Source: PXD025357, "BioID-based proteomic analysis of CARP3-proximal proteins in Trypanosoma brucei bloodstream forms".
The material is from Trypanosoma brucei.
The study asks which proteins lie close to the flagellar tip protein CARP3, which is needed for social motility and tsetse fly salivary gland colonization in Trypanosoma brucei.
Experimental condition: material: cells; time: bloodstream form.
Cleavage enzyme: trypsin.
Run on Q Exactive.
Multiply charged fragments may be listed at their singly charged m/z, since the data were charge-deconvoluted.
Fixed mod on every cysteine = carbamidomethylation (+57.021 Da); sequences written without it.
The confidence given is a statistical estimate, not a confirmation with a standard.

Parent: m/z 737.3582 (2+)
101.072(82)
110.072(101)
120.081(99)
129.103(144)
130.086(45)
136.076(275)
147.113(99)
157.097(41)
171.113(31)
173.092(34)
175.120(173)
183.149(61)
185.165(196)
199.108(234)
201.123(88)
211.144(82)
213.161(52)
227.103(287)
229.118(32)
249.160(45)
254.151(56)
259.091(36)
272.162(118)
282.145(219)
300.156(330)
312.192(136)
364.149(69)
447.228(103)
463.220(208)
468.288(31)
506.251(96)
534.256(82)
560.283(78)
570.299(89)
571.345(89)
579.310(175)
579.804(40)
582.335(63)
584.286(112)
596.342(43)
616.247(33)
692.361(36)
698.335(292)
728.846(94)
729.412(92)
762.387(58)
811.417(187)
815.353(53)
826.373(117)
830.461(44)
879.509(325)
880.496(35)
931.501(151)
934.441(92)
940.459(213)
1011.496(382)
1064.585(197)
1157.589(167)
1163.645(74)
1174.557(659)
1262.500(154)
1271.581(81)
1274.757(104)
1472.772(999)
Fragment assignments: y1 +R = 175.120, y4 +GTN = 447.228, y5 +H = 584.286, y6 +N = 698.335, y7 +I = 811.417, y8 +E = 940.459, y9 +A = 1011.496, y9(2+) = 506.251, y10 +Y = 1174.557, b3 +(fo)-ASI = 300.156, b4 +Y = 463.220, b5 +A = 534.256, b3-H2O = 282.145, a3 = 272.162, precursor-NH3(2+) = 728.846, internal SI = 201.123, internal YAE = 364.149, H immonium = 110.072, Y immonium = 136.076
Suggested sequence: (fo)-ASIYAEINHGTNR
Match probability: 50%
Other candidates: AS(fo)IYAEINHGTNR 35%
Taxon: Trypanosoma brucei | Measured neutral mass: 1472.702 Da